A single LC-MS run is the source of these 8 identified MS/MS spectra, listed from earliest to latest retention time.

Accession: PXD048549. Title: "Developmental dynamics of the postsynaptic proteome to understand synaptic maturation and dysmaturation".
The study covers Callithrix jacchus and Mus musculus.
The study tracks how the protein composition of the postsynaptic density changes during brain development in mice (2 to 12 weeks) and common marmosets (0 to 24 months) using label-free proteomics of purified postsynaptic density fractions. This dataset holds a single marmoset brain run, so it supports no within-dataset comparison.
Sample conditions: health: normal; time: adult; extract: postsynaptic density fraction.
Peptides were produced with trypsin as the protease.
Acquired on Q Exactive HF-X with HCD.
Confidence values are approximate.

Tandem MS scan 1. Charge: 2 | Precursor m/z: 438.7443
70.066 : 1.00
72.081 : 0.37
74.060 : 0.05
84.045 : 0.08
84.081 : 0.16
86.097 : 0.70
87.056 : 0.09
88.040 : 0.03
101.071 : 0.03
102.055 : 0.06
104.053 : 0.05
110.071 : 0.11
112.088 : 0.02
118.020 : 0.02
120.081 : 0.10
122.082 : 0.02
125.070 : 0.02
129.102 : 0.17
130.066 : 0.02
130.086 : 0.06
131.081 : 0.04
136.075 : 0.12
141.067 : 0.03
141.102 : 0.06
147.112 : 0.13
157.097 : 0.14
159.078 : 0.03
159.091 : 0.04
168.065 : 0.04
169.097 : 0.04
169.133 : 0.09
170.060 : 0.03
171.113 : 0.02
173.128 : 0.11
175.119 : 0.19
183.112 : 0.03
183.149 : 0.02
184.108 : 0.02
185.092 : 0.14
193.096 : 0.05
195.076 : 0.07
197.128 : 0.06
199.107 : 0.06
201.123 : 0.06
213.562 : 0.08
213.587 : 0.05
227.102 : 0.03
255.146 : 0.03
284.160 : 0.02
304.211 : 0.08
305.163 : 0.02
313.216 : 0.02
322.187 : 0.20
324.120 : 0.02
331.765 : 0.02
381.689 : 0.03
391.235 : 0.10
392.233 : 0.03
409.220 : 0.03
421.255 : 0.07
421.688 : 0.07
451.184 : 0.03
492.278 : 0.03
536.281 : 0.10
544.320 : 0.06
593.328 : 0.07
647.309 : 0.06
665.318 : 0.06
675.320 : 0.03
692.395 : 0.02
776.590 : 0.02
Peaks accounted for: 70.066 [imm. P] | 72.081 [imm. V] | 74.060 [imm. T] | 84.081 [imm. K-NH3] | 120.081 [imm. F] | 129.102 [y1-H2O] | 130.086 [y1-NH3] | 147.112 [y1] | 157.097 [a2] | 185.092 [b2] | 284.160 [b3] | 391.235 [y3] | 492.278 [y4] | 593.328 [y5] | 692.395 [y6]
Best match: SPVTTPFK - 99%
Formula: C41H65N9O12
Backbone bonds with an ion: 5 of 7
Protein's organism: Callithrix jacchus
Order taken from the database: S1-P2, P6-F7

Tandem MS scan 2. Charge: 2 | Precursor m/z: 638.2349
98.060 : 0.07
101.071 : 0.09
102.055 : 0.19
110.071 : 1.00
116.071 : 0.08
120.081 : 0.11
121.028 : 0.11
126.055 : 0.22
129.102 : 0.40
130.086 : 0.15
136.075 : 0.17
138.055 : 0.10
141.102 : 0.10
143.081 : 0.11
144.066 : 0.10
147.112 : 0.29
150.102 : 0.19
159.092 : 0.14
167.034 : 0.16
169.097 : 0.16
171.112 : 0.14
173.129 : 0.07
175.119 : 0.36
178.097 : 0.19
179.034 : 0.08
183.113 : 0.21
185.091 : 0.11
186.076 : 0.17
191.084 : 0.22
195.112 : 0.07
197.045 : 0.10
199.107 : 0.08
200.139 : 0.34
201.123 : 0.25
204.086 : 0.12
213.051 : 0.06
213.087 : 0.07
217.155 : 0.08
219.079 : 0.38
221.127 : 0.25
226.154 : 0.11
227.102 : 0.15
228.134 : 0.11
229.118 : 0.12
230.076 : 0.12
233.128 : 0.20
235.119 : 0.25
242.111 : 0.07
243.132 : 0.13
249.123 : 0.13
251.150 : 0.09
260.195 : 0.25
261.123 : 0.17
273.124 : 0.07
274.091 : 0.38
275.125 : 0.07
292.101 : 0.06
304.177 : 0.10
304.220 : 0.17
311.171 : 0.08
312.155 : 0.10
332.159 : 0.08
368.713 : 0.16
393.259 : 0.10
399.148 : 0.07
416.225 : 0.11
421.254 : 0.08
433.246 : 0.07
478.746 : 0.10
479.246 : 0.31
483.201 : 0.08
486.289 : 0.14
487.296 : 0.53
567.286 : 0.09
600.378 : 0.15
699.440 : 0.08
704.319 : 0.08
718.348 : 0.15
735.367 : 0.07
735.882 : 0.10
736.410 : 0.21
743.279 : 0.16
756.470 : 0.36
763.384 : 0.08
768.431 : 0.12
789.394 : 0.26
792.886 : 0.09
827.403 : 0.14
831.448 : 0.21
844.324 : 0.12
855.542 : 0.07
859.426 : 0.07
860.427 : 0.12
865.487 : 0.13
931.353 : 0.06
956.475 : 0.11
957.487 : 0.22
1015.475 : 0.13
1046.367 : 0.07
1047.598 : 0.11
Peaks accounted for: 120.081 [imm. F] | 175.119 [y1] | 213.051 [b2-NH3] | 230.076 [b2] | 483.201 [y3] | 743.279 [y5] | 844.324 [y6] | 931.353 [y7] | 1046.367 [y8]
Best match: DNDSTC[Carboxymethyl]VFC[Carboxymethyl]R - 90%
Formula: C49H74N14O22S2
Backbone bonds with an ion: 6 of 9
Protein's organism: Callithrix jacchus
Order taken from the database: D1-N2, C6-V7, F8-C9

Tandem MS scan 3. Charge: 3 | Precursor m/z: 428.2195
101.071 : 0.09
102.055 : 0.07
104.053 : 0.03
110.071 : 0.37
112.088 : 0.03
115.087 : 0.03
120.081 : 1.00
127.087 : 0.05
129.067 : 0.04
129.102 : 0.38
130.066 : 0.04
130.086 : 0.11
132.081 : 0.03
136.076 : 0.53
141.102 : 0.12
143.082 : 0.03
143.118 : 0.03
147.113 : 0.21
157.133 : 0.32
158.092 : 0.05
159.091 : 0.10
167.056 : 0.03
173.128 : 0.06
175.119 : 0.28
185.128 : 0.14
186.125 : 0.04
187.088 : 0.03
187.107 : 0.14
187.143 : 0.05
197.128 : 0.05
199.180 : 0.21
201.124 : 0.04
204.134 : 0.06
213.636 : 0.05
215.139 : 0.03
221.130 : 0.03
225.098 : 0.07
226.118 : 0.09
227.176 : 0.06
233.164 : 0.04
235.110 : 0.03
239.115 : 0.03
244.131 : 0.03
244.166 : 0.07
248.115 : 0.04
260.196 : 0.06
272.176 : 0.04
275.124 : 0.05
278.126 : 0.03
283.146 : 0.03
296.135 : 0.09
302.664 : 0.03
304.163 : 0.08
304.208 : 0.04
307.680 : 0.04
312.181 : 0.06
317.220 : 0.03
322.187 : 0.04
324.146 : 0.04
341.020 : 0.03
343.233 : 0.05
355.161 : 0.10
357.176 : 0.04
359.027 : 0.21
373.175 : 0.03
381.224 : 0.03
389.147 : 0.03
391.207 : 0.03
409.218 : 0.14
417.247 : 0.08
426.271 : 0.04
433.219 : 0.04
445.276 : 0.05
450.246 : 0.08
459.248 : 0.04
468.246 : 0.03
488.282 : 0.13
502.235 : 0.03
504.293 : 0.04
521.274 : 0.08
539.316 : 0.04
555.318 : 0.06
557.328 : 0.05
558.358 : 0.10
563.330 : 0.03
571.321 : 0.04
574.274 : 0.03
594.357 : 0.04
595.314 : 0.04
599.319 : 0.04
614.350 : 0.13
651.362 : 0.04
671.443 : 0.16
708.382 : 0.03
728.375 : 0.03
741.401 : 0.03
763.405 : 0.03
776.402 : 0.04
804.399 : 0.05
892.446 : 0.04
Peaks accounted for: 101.071 [imm. Q] | 102.055 [imm. E] | 112.088 [imm. R-NH3] | 120.081 [imm. F] | 158.092 [y1-NH3] | 175.119 [y1] | 235.110 [a2] | 304.163 [y2] | 417.247 [y3] | 488.282 [y4] | 502.235 [b4-H2O] | 599.319 [y5-NH3] | 763.405 [y6] | 892.446 [y7]
Best match: FDKEFQALER - 99%
Formula: C58H87N15O18
Backbone bonds with an ion: 6 of 9
Protein's organism: Callithrix jacchus
Order taken from the database: F1-K3, F5-Q6
Likely interfering peptide: RFSLFGK/2 at m/z 427.75, with 147.113 [y1] | 204.134 [y2] | 391.207 [b3] | 504.293 [b4] | 651.362 [b5] | 708.382 [b6]

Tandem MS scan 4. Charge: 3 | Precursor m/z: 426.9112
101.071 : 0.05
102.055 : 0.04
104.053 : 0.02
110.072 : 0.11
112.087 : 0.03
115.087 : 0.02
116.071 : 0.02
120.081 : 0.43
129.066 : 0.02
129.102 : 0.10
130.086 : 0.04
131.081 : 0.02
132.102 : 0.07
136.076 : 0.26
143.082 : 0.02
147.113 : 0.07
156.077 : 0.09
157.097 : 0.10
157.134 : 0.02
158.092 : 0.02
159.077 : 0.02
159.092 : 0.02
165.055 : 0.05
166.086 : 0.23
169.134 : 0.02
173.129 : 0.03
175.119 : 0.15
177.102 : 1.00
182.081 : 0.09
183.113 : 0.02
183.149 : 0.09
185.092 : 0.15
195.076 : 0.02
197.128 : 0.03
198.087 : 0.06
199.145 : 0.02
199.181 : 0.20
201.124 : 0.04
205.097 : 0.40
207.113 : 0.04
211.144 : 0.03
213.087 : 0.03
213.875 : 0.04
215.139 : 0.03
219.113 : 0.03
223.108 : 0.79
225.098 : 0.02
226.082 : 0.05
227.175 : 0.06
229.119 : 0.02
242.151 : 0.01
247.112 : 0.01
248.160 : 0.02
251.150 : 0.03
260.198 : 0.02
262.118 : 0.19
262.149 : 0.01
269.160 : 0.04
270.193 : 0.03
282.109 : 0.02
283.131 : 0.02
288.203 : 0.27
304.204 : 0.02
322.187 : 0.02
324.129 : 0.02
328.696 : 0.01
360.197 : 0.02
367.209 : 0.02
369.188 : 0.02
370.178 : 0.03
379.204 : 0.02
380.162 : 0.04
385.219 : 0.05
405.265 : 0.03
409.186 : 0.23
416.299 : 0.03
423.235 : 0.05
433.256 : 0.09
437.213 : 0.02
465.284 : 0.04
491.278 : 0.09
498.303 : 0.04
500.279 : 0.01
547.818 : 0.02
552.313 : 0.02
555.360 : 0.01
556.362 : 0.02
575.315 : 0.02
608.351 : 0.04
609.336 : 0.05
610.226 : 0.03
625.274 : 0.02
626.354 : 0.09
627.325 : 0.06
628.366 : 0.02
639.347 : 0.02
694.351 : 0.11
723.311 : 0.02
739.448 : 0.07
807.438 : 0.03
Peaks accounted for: 112.087 [imm. R-NH3] | 157.097 [a2] | 158.092 [y1-NH3] | 175.119 [y1] | 185.092 [b2] | 270.193 [y2-H2O] | 288.203 [y2] | 328.696 [y5++] | 385.219 [y3-H2O] | 491.278 [y8++] | 500.279 [y4] | 547.818 [y9++]
Best match: SPLPIDRPDLR - 90%
Formula: C56H95N17O17
Backbone bonds with an ion: 6 of 10
Protein's organism: Callithrix jacchus
Order taken from the database: S1-P2, P4-D6, P8-D9

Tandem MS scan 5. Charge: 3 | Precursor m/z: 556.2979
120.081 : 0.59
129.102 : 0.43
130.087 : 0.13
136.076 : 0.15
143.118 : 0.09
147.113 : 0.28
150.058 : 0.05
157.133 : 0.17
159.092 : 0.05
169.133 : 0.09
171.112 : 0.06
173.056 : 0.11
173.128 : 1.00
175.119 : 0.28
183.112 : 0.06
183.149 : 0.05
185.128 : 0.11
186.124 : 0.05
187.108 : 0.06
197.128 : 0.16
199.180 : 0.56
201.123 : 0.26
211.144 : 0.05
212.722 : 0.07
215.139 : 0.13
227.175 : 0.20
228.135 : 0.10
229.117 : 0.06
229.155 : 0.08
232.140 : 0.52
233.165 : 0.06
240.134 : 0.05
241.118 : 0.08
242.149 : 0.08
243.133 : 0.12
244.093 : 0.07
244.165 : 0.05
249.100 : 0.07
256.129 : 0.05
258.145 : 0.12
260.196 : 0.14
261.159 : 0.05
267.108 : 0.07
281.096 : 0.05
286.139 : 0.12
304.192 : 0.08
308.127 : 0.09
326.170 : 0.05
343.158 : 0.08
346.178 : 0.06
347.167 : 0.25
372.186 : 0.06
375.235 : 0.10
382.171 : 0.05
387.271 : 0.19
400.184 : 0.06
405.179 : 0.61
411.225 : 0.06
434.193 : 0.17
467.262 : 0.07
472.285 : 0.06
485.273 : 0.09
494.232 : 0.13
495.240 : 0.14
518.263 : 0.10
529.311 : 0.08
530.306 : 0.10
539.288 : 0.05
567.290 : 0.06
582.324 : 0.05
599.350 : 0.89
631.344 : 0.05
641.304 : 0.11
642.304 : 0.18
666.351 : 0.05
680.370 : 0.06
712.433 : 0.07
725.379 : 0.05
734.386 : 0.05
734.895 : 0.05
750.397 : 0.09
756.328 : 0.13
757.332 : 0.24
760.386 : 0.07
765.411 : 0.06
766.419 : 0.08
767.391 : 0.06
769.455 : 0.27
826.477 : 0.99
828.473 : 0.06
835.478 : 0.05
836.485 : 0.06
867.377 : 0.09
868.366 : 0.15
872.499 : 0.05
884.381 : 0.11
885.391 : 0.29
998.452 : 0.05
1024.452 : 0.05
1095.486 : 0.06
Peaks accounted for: 129.102 [y1-H2O] | 130.087 [y1-NH3] | 147.113 [y1] | 157.133 [a2] | 185.128 [b2] | 308.127 [y2] | 372.186 [y6-NH3++] | 405.179 [y3] | 518.263 [y4] | 567.290 [b6] | 631.344 [y5] | 680.370 [b7] | 760.386 [y6]
Best match: IATGHSIVQELLPC[Carboxymethyl]K - 90%
Formula: C73H123N19O23S
Backbone bonds with an ion: 9 of 14
Protein's organism: Callithrix jacchus
Order taken from the database: I1-A2, T3-S6, V8-Q9
Likely interfering peptide: DGLGGLPDIVR/2 at m/z 556.31, with 173.056 [b2] | 175.119 [y1] | 286.139 [b3] | 343.158 [b4] | 387.271 [y3] | 400.184 [b5] | 599.350 [y5] | 712.433 [y6] | 769.455 [y7] | 826.477 [y8]

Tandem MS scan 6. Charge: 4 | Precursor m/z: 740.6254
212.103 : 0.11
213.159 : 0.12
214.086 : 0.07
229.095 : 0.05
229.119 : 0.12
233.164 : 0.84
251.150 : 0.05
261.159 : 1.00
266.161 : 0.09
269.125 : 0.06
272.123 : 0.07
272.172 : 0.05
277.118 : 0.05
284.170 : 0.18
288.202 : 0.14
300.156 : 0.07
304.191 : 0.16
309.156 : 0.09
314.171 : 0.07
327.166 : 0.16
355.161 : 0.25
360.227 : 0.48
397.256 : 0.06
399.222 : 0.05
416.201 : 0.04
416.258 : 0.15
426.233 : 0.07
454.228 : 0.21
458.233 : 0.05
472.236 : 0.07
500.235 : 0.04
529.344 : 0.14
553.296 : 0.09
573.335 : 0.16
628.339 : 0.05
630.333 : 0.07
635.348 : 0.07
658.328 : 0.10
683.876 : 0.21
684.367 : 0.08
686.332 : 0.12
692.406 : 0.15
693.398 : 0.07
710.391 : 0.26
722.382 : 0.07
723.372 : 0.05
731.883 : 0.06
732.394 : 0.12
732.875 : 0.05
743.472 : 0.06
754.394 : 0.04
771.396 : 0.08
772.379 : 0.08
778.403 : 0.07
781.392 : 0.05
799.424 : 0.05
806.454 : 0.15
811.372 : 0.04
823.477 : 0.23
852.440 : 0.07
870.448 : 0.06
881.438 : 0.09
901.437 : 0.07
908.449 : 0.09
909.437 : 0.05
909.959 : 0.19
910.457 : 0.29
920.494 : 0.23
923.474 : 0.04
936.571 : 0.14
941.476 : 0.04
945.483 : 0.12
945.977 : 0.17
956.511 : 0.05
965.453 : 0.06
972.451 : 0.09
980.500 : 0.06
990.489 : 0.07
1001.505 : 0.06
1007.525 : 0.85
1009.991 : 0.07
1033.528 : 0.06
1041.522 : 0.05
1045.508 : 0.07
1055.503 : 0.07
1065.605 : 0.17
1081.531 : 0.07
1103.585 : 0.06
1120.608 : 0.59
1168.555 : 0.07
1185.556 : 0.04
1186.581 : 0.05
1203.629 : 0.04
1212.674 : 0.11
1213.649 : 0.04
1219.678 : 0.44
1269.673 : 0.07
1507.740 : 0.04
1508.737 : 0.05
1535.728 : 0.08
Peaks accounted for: 266.161 [y2-H2O] | 284.170 [y2] | 355.161 [b4-H2O] | 397.256 [y3] | 454.228 [b5-H2O] | 472.236 [b5] | 553.296 [b6-H2O] | 686.332 [b7] | 722.382 [y12++] | 781.392 [b8-H2O] | 799.424 [b8] | 852.440 [b9-H2O] | 870.448 [b9] | 881.438 [y15++] | 901.437 [y16-NH3++] | 909.959 [y16++] | 910.457 [y16++ isotope] | 923.474 [b10-H2O] | 941.476 [b10] | 945.483 [y17++] | 945.977 [y17++ isotope] | 956.511 [y8] | 1001.505 [y18-NH3++] | 1009.991 [y18++] | 1045.508 [y19++] | 1186.581 [y22-NH3++] | 1213.649 [y10]
Best match: EGSVVVDLAAEAGGNFETTRPGELYIHK - 90%
Formula: C130H203N35O44
Backbone bonds with an ion: 13 of 27
Protein's organism: Callithrix jacchus
Order taken from the database: E1-V5, V6-D7, G14-F16, E17-T18, T19-R20, P21-Y25, H27-K28
Likely interfering peptide: FIVLSNNYLQIR/2 at m/z 740.42, with 261.159 [b2] | 288.202 [y2] | 360.227 [b3] | 416.258 [y3] | 529.344 [y4] | 692.406 [y5] | 1120.608 [y9]

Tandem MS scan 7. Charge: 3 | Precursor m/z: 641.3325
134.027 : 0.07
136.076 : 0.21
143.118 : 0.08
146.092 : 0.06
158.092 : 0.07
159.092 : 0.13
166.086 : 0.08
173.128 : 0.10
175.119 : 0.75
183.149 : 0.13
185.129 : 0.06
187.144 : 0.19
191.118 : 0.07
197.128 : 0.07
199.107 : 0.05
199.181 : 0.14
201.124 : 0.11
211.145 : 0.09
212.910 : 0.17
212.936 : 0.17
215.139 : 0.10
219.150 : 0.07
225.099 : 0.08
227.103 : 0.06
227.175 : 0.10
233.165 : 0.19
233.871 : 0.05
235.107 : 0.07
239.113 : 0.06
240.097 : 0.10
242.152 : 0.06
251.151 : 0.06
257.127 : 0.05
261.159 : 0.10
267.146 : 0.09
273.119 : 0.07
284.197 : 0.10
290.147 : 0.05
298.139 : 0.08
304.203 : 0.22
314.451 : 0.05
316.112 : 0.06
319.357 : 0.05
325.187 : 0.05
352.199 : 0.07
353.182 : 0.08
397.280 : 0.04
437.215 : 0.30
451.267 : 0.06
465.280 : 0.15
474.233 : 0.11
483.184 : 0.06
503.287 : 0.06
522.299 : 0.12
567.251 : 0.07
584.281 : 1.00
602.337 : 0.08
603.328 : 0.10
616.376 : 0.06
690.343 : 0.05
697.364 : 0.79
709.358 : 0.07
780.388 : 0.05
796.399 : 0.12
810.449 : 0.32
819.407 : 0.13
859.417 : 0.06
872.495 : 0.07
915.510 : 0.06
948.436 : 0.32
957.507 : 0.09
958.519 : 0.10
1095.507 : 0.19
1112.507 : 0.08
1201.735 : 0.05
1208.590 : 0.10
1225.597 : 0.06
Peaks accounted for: 158.092 [y1-NH3] | 175.119 [y1] | 199.181 [internal IL-CO] | 225.099 [internal HS] | 227.175 [internal IL] | 233.165 [internal FL-CO] | 239.113 [b2-H2O] | 240.097 [b2-NH3] | 251.151 [internal LH] | 257.127 [b2] | 261.159 [internal FL] | 273.119 [y2-NH3] | 290.147 [y2] | 352.199 [b3-H2O] | 353.182 [b3-NH3] | 437.215 [y3] | 451.267 [internal ILHS] | 465.280 [b4-H2O] | 474.233 [b8-H2O++] | 483.184 [internal HSEE] | 503.287 [internal EFLI] | 567.251 [y4-NH3] | 584.281 [y4] | 602.337 [b5-H2O] | 603.328 [b5-NH3] | 697.364 [y5] | 810.449 [y6] | 819.407 [b7-NH3] | 948.436 [b8-NH3] | 957.507 [y7] | 958.519 [y7 isotope] | 1095.507 [b9-NH3] | 1208.590 [b10-NH3] | 1225.597 [b10]
Best match: QQILHSEEFLIFFDR - 99%
Formula: C90H132N22O25
Backbone bonds with an ion: 8 of 14
Order taken from the database: I3-E8

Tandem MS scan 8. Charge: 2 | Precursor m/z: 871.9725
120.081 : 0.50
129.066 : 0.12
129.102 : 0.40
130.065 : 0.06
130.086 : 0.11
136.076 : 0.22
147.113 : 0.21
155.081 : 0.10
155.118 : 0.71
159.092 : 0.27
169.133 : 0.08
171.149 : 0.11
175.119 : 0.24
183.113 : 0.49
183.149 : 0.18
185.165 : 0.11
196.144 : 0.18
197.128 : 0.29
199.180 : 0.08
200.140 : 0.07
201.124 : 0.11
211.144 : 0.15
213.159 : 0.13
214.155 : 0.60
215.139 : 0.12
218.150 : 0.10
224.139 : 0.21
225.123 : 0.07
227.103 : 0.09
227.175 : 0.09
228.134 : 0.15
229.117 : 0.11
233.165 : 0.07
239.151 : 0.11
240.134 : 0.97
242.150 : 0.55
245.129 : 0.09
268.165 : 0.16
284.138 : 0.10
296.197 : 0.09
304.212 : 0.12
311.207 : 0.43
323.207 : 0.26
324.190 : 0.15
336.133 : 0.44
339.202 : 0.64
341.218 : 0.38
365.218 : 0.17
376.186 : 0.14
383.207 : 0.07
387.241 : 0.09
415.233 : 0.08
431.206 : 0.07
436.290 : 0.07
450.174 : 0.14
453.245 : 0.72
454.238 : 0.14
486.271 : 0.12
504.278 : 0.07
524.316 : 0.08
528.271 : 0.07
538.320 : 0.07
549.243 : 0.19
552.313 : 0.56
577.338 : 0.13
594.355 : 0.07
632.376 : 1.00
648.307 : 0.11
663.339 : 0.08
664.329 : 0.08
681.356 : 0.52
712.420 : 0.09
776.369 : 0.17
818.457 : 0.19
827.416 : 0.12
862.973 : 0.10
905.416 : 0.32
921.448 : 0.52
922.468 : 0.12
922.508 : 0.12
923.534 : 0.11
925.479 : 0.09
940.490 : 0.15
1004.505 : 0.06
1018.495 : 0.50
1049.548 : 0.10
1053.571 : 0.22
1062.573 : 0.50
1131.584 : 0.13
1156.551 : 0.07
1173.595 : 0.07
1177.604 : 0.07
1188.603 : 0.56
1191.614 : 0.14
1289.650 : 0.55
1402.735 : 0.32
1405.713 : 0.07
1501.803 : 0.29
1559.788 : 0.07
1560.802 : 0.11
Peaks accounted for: 175.119 [y1] | 214.155 [a2] | 224.139 [b2-H2O] | 225.123 [b2-NH3] | 242.150 [b2] | 323.207 [b3-H2O] | 324.190 [b3-NH3] | 336.133 [y2] | 341.218 [b3] | 436.290 [b4-H2O] | 450.174 [y3] | 538.320 [b5-NH3] | 549.243 [y4] | 594.355 [b6-H2O] | 648.307 [y5] | 776.369 [y6] | 862.973 [parent-H2O++] | 905.416 [y7] | 1018.495 [y8] | 1131.584 [y9] | 1188.603 [y10] | 1289.650 [y11] | 1402.735 [y12] | 1501.803 [y13]
Best match: QIVLTGILEQVVNC[Carboxymethyl]R - 90%
Formula: C75H131N21O24S
Backbone bonds with an ion: 13 of 14
Order taken from the database: Q1-I2